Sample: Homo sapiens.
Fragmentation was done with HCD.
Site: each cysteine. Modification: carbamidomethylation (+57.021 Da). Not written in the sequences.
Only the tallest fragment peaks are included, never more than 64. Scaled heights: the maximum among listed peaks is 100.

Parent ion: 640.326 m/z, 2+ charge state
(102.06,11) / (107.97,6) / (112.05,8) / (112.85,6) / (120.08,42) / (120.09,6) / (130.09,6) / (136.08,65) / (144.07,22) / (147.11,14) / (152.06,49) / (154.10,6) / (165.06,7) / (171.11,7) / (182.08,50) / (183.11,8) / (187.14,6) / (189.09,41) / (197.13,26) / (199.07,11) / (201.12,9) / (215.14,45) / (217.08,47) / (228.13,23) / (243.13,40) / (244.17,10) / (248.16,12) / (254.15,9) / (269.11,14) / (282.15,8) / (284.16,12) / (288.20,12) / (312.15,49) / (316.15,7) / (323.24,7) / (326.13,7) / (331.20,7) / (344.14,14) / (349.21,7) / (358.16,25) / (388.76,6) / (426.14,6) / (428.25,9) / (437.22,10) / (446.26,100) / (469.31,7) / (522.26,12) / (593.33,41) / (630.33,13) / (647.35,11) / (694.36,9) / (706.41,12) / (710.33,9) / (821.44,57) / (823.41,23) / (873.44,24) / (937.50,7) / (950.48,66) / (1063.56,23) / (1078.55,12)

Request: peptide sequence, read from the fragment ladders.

A neutral mass of 1278.637 Da follows from the precursor at m/z 640.326 with charge 2+.

Reading from the C-terminal end, the y series starts at water plus a proton (19.018):
y1 147.11: +128.09 = K
y2 248.16: +101.05 = T
y3 349.21: +101.05 = T
y4 446.26: +97.05 = P
y5 593.33: +147.07 = F
y6 706.41: +113.08 = L/I
y7 821.44: +115.03 = D
y8 950.48: +129.04 = E
How far from the last y ion to MH+? 329.16 = an unread stretch

That gives [329.16]EDLFPTTK; these steps do not settle the rest. Mass does not tell L from I, so L stands for either.

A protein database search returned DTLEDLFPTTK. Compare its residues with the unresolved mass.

DTL weighs 329.159, for the gap of 329.16.
The whole peptide comes to 1278.634 Da, against 1278.637 measured.

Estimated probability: 99%
Fragment ions:
147.11 → y(1)
248.16 → y(2)
349.21 → y(3)
446.26 → y(4)
593.33 → y(5)
706.41 → y(6)
821.44 → y(7)
950.48 → y(8)
217.08 → b(2)
130.09 → y(1)-NH3
331.20 → y(3)-H2O
428.25 → y(4)-H2O
199.07 → b(2)-H2O
312.15 → b(3)-H2O
189.09 → a(2)
187.14 → internal TL-CO
197.13 → internal TL-H2O
215.14 → internal TL
243.13 → internal LE
358.16 → internal LED
102.06 → imm(E)
120.08 → imm(F)